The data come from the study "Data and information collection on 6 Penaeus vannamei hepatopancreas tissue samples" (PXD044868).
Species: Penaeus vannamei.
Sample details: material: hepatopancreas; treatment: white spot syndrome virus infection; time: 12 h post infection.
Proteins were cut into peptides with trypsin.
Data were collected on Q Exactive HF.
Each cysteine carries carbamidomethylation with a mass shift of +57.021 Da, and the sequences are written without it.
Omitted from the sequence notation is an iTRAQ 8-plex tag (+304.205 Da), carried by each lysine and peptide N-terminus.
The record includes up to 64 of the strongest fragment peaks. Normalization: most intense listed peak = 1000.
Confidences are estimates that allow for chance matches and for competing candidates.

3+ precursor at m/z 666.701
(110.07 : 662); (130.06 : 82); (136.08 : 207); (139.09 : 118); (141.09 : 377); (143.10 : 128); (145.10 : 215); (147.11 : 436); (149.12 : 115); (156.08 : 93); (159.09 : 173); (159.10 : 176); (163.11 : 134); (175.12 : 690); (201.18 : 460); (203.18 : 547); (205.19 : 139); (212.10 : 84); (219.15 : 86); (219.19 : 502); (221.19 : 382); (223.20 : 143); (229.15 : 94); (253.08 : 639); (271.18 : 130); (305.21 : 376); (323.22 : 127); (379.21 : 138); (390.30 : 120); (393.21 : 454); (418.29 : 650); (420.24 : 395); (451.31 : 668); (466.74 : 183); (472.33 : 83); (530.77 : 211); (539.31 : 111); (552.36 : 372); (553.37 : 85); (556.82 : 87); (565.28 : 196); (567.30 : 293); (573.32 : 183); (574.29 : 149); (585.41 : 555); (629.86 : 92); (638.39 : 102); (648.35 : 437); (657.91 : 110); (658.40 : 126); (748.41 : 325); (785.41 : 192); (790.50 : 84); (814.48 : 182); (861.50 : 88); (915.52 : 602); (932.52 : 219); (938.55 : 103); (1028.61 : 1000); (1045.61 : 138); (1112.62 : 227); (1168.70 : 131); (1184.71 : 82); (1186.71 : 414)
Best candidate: DLDHFQSWLTK (99%)
Molecular formula: C78[13C]14H140N22[15N]2O25; Theoretical neutral mass: 1997.0832 Da; Intensity explained: 25%; Species: Penaeus vannamei; Observed mass: 1997.081 Da; Order not shown by the fragments: L2-D3, W8-L9
Fragment matches:
451.31,y1
552.36,y2
938.55,y5
420.24,b1
648.35,b3
785.41,b4
393.21,b4++
466.74,b5++
530.77,b6++
574.29,b7++
565.28,b7-H2O++
110.07,imm H
159.09,imm W